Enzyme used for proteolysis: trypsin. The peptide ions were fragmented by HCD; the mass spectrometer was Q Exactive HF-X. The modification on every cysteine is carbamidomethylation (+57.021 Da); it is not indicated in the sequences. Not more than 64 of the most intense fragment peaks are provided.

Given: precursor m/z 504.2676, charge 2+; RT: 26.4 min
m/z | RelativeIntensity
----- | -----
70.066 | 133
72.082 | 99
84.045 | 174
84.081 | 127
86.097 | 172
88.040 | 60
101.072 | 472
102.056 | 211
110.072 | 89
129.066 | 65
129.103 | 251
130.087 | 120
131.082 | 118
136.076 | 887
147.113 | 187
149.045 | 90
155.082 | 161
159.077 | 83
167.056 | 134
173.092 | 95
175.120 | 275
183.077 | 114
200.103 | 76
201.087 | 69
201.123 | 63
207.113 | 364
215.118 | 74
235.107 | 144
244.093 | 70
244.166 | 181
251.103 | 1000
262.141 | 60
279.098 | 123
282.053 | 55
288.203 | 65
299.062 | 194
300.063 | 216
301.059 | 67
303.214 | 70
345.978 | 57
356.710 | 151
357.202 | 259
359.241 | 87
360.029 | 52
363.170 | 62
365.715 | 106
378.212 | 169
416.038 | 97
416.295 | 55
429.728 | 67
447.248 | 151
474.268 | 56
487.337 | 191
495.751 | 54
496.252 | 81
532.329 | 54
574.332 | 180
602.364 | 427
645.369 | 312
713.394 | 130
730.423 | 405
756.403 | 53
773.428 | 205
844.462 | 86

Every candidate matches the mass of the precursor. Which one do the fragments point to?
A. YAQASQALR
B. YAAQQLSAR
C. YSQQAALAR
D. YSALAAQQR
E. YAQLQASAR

Choose A, YAQASQALR.

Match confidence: confident, 99%
Labelled peaks: 84.045 -> imm Q-NH3; 86.097 -> imm L/I; 101.072 -> imm Q; 136.076 -> imm Y; 175.120 -> y1; 207.113 -> a2; 235.107 -> b2; 288.203 -> y2; 359.241 -> y3; 363.170 -> b3; 378.212 -> y7-H2O++; 495.751 -> parent-NH3++; 574.332 -> y5; 645.369 -> y6; 756.403 -> y7-NH3; 773.428 -> y7; 844.462 -> y8